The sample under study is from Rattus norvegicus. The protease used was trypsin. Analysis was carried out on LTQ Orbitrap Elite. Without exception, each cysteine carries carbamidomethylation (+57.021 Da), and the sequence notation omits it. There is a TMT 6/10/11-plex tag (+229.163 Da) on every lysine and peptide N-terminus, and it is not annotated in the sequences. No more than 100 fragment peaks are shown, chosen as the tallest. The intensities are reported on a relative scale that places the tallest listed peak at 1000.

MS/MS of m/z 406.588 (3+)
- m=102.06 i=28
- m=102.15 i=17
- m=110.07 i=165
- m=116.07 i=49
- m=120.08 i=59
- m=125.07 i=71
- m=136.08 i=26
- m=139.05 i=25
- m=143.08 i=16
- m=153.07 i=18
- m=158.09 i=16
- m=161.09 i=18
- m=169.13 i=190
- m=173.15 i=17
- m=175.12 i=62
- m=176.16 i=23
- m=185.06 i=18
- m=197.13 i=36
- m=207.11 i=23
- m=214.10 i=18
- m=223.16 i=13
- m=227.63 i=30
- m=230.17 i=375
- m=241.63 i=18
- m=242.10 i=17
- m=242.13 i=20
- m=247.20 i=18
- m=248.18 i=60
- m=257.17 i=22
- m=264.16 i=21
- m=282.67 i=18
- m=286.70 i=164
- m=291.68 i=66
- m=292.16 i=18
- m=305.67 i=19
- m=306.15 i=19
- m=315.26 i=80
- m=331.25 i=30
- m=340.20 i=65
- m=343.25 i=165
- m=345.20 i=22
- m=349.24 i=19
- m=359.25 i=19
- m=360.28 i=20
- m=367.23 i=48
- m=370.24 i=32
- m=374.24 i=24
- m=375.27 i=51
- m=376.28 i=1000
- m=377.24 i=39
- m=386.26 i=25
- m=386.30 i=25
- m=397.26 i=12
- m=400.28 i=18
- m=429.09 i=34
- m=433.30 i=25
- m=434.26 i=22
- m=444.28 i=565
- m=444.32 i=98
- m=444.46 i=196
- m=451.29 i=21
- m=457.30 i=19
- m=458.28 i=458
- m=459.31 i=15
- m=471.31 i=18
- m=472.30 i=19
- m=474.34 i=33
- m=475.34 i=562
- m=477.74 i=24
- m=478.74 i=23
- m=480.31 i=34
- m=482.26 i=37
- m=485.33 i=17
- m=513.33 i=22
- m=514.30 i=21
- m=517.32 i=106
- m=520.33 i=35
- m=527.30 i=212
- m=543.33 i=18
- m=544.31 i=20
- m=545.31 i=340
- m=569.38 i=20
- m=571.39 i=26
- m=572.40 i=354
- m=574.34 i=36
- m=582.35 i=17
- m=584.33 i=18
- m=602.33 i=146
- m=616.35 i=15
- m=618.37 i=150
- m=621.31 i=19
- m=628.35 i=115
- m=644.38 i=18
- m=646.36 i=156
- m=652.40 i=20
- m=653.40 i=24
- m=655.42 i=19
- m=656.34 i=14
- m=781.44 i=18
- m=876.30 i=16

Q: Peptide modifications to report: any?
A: None.

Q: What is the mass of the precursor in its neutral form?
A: 1216.742 Da, where the mass equals 3 times (m/z − 1.00728).

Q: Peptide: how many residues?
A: Its length is 7 residues.

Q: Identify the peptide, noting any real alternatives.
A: IDSTPVK [secure]

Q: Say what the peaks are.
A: 376.28 = y1, 475.34 = y2, 458.28 = b2, 230.17 = cleaved tag, 572.40 = y3, 545.31 = b3, 527.30 = b3-H2O, 169.13 = int PV-CO, 343.25 = b1, 286.70 = y3 2+, 646.36 = b4, 618.37 = a4, 628.35 = b4-H2O, 517.32 = a3, 315.26 = a1, 197.13 = int PV, 359.25 = y1-NH3

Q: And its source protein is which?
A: Ras-related protein Rab-1B (Rab1b, P10536), residues 188 to 194; number of other genes with the same peptide: 1.

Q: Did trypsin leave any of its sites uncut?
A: Missed sites: 0.

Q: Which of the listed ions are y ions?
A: y1, y2 and y3.